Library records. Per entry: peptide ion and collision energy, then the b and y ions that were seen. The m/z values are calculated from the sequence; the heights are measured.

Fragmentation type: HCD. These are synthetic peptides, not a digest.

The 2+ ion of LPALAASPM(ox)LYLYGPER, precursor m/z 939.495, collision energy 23
175.119 = 23 [y1],
211.144 = 70 [b2],
282.181 = 243 [b3],
395.265 = 240 [b4],
401.214 = 51 [y3],
458.236 = 249 [y4],
466.302 = 363 [b5],
537.340 = 389 [b6],
621.299 = 132 [y5],
624.372 = 432 [b7],
627.813 = 58 [y10++],
671.329 = 27 [y11++],
734.383 = 126 [y6],
742.366 = 11 [y13++],
798.908 = 110 [y14++],
834.427 = 53 [y15++],
868.460 = 24 [b9],
882.953 = 350 [y16++],
897.446 = 89 [y7],
981.544 = 41 [b10],
1010.531 = 32 [y8],
1144.607 = 71 [b11],
1157.566 = 13 [y9],
1254.619 = 999 [y10],
1257.691 = 70 [b12],
1341.651 = 671 [y11],
1412.688 = 612 [y12],
1420.755 = 115 [b13],
1483.725 = 424 [y13],
1596.809 = 66 [y14],
1667.846 = 82 [y15],
1703.871 = 25 [b16]

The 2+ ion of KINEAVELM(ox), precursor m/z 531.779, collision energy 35
166.053 = 999 [y1],
242.186 = 15 [b2],
243.140 = 7 [b4++],
278.658 = 6 [b5++],
279.137 = 280 [y2],
328.192 = 6 [b6++],
356.229 = 17 [b3],
392.714 = 3 [b7++],
408.180 = 11 [y3],
449.256 = 2 [b8++],
485.272 = 25 [b4],
507.248 = 6 [y4],
556.309 = 48 [b5],
578.285 = 3 [y5],
655.377 = 64 [b6],
784.420 = 81 [b7],
897.504 = 34 [b8]

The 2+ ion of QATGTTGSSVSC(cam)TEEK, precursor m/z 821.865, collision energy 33
147.113 = 251 [y1],
200.103 = 353 [b2],
276.155 = 245 [y2],
666.276 = 269 [y5],
753.308 = 921 [y6],
852.377 = 233 [y7],
939.409 = 447 [y8],
1026.441 = 362 [y9],
1083.462 = 999 [y10],
1184.510 = 716 [y11],
1342.579 = 329 [y13],
1443.627 = 379 [y14]